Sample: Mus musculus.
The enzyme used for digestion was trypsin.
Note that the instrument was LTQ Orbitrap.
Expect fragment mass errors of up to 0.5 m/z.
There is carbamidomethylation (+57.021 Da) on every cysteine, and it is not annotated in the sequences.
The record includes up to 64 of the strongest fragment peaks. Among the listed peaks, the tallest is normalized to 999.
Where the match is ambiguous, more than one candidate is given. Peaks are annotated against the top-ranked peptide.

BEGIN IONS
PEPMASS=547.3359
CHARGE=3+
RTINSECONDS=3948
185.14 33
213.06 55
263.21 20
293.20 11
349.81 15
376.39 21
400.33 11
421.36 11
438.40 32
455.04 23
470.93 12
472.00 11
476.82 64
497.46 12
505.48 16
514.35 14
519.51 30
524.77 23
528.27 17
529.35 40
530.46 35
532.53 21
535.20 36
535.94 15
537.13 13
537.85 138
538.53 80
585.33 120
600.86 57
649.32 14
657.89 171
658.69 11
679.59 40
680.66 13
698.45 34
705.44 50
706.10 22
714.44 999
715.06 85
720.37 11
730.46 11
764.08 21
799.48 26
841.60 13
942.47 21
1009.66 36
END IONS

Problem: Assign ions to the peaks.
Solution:
  438.40 y3+ +QER[Label:13C(6)]
  585.33 y4+ +F
  698.45 y5+ +I
  799.48 y6+ +T
  1009.66 y8+ +PI
  600.86 y10++ +GK[Label:13C(6)]
  657.89 y11++ +N
  714.44 y12++ +I
  764.08 y13++ +V
  213.06 b2+ +LV
  841.60 b8+
  705.44 y12-H2O++
  519.51 b10-H2O++
  185.14 a2+

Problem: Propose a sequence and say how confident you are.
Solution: LVINGK[Label:13C(6)]PITIFQER[Label:13C(6)] - firm

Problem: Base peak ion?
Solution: m/z 714.44 represents y12++, namely the last 12 residues (INGKPITIFQER), charge 2+.